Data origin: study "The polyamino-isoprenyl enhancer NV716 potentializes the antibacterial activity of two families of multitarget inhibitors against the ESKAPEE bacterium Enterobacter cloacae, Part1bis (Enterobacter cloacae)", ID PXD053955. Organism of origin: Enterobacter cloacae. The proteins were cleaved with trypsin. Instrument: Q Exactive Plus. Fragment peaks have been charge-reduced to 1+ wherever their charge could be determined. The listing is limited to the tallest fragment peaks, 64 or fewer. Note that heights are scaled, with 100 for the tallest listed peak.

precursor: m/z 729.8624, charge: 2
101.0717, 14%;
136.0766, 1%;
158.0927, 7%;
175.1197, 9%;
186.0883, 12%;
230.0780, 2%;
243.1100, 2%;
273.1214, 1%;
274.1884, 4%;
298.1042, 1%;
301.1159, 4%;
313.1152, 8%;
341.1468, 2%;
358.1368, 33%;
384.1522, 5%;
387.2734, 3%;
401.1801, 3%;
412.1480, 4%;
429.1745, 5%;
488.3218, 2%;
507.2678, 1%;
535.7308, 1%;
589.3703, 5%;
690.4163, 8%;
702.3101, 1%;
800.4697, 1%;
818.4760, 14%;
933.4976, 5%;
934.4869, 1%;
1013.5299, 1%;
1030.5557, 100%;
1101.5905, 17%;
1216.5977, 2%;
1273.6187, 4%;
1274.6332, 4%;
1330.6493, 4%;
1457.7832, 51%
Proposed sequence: [Carbamidomethyl]-AGGDAPDQTTTIVR
Conf.: 65%
Other contenders: none found
Neutral mass: 1457.710 Da
Interpreted peaks: 175.1197: y1, 274.1884: y2, 387.2734: y3, 488.3218: y4, 589.3703: y5, 690.4163: y6, 818.4760: y7, 933.4976: y8, 1030.5557: y9, 1101.5905: y10, 186.0883: b2, 243.1100: b3, 358.1368: b4, 429.1745: b5, 800.4697: y7-H2O, 1013.5299: y9-NH3, 507.2678: y9-NH3++, 101.0717: a1, 158.0927: a2, 401.1801: a5, 230.0780: GGD internal, 301.1159: GGDA internal, 341.1468: PDQ internal